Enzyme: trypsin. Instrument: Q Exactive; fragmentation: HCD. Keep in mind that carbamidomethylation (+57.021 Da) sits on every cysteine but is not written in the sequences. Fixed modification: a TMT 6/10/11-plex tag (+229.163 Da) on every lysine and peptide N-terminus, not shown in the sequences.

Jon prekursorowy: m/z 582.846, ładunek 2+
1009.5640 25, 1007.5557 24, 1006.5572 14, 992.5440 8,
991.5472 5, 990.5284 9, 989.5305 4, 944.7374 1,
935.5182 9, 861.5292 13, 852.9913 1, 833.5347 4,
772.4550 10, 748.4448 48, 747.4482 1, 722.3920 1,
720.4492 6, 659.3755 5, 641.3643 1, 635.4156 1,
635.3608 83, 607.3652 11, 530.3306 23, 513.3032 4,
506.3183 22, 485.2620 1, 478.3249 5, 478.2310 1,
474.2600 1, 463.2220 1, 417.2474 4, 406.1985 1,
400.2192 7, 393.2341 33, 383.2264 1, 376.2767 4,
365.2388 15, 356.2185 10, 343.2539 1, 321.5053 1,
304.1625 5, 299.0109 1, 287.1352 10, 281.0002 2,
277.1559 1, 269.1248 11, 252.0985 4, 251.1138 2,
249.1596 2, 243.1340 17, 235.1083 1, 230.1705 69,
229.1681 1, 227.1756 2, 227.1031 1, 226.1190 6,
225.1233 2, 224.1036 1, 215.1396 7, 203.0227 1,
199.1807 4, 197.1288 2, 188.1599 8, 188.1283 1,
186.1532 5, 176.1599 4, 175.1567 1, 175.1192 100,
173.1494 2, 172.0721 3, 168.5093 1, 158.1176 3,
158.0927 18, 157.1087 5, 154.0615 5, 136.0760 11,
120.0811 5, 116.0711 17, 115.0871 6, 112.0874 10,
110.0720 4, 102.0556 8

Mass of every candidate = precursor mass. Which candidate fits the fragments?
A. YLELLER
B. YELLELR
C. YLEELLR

Option A, YLELLER.

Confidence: 99%
Interpreted peaks: 102.0556 (immonium E), 112.0874 (immonium R-NH3), 136.0760 (immonium Y), 157.1087 (y1-H2O+), 158.0927 (y1-NH3+), 175.1192 (y1+), 199.1807 (int. LL-CO), 215.1396 (int. LE-CO), 225.1233 (int. LE-H2O), 227.1756 (int. LL), 230.1705 (cleaved tag), 243.1340 (int. LE), 287.1352 (y2-NH3+), 304.1625 (y2+), 356.2185 (int. LEL), 365.2388 (a1+), 393.2341 (b1+), 400.2192 (y3-NH3+), 417.2474 (y3+), 478.3249 (a2+), 485.2620 (int. ELLE), 506.3183 (b2+), 513.3032 (y4-NH3+), 530.3306 (y4+), 607.3652 (a3+), 635.3608 (b3+), 641.3643 (y5-H2O+), 659.3755 (y5+), 720.4492 (a4+), 748.4448 (b4+), 772.4550 (y6+), 833.5347 (a5+), 861.5292 (b5+)